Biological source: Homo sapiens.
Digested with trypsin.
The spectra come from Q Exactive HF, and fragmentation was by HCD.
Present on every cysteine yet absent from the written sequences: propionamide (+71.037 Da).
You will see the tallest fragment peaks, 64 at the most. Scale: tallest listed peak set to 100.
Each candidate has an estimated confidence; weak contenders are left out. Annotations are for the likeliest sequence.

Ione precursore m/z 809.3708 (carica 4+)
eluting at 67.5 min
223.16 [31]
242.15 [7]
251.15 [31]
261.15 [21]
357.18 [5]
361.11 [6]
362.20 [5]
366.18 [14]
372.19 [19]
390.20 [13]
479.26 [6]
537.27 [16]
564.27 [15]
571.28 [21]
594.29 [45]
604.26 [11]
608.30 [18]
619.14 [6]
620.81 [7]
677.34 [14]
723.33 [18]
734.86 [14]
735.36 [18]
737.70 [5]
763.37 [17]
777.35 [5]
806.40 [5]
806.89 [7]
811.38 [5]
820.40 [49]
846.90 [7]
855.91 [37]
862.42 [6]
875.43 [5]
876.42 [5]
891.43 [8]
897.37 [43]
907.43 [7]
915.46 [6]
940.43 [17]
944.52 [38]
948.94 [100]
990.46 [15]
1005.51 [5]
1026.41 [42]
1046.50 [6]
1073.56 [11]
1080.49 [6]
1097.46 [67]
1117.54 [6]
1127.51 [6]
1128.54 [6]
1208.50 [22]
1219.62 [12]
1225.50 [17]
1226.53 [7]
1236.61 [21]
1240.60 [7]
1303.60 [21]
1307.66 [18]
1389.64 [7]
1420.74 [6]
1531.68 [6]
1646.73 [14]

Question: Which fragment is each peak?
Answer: 261.15 is y2 +NK | 390.20 is y3 +E | 537.27 is y4 +F | 608.30 is y5 +A | 723.33 is y6 +D | 897.37 is y7 +C | 1026.41 is y8 +E | 1097.46 is y9 +A | 1225.50 is y10 +Q | 251.15 is b2 +HI | 366.18 is b3 +D | 479.26 is b4 +I | 594.29 is b5 +D | 990.46 is b9 | 1127.51 is b10 +H | 564.27 is b10++ | 1240.60 is b11 +I | 620.81 is b11++ | 677.34 is b12++ +L | 734.86 is b13++ +D | 763.37 is b14++ +G | 820.40 is b15++ +N | 855.91 is b16++ +A | 891.43 is b17++ +A | 948.94 is b18++ +D | 372.19 is y3-H2O | 1208.50 is y10-NH3 | 604.26 is y10-H2O++ | 811.38 is b15-H2O++ | 846.90 is b16-H2O++ | 940.43 is b18-NH3++ | 223.16 is a2 | 242.15 is int. LQ | 357.18 is int. DLQ | 361.11 is int. CDA | 735.36 is b13++ iso1

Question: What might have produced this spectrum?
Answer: HIDIDPNNAHILDGNAADLQAECDAFENK
How sure: high

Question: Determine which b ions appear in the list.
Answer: b2, b3, b4, b5, b9, b10, b11, b12, b13, b14, b15, b16, b17 and b18.

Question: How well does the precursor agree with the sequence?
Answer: Referenced to the computed m/z of 809.3744, the error is -4.4 ppm.

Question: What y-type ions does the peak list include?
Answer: y2, y3, y4, y5, y6, y7, y8, y9 and y10.